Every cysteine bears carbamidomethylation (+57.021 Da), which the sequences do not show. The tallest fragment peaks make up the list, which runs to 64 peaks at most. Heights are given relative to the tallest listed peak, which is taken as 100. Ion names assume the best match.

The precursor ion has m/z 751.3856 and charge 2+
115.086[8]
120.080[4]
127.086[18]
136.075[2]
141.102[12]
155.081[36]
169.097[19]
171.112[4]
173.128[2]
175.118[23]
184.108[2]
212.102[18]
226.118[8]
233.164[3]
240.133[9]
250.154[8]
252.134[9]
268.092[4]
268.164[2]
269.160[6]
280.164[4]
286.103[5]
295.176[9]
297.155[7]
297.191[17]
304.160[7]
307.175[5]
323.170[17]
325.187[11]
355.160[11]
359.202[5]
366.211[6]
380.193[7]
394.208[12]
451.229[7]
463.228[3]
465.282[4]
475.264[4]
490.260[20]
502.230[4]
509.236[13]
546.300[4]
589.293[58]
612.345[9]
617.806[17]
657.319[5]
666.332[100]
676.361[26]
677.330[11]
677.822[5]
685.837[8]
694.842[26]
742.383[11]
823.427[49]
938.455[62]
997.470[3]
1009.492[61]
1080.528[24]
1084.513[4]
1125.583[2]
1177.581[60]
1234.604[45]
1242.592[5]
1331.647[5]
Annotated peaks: 175.118 (y(1)) | 304.160 (y(2)) | 490.260 (y(4)) | 676.361 (y(6)) | 823.427 (y(7)) | 938.455 (y(8)) | 1009.492 (y(9)) | 1080.528 (y(10)) | 1177.581 (y(11)) | 589.293 (y(11)^2) | 1234.604 (y(12)) | 617.806 (y(12)^2) | 1331.647 (y(13)) | 666.332 (y(13)^2) | 694.842 (y(14)^2) | 171.112 (b(2)) | 268.164 (b(3)) | 325.187 (b(4)) | 657.319 (y(13)-H2O^2) | 685.837 (y(14)-H2O^2) | 250.154 (b(3)-H2O) | 307.175 (b(4)-H2O) | 475.264 (b(6)-H2O) | 546.300 (b(7)-H2O) | 297.191 (a(4)) | 742.383 (precursor-H2O^2) | 127.086 (int GP-CO) | 141.102 (int PA-CO) | 155.081 (int GP) | 169.097 (int PA) | 212.102 (int GPG) | 226.118 (int GPA) | 240.133 (int PAA) | 252.134 (int PGP) | 297.155 (int GPAA) | 323.170 (int PGPA) | 355.160 (int PAAD) | 394.208 (int PGPAA) | 502.230 (int PAADF) | 509.236 (int PGPAAD) | 120.080 (imm. F)
Sequence: LGPGPAADFSVSVER
Probability correct: 99%
Mods: none
Calculated mass: 1500.7573 Da
Error: -0.4 ppm
Matched intensity: 88%
Species: Homo sapiens
Precursor neutral mass: 1500.757 Da
Stretches of unproven order: S10-V11, S12-V13

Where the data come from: The sample is from Homo sapiens. Sample conditions: material: urine; clinical group: healthy; extract: protein fraction (ultrafiltration retentate, digested); fraction: fraction 3-5; method: LC-MS/MS, Q Exactive. Fragmentation by HCD.